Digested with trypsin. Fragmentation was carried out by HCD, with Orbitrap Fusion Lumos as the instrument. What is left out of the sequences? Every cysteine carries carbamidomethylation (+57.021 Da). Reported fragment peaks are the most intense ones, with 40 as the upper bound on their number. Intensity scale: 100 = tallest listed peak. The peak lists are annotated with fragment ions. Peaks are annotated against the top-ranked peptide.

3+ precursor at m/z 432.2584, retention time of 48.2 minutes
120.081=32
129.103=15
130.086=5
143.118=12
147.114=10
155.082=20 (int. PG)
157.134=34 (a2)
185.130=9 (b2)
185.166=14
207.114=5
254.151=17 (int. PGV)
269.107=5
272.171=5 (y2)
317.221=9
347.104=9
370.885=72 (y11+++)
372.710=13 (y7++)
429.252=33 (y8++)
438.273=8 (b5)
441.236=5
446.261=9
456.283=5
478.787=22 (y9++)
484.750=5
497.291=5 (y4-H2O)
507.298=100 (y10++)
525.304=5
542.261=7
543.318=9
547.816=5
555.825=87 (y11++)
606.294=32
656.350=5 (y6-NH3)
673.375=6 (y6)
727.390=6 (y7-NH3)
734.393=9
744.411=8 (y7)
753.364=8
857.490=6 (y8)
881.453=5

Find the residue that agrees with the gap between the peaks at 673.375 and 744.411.
The spacing comes out at 71.036. That corresponds to alanine (A), residue mass 71.037.

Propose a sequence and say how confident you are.
ALPGVLAASSRPR [99%]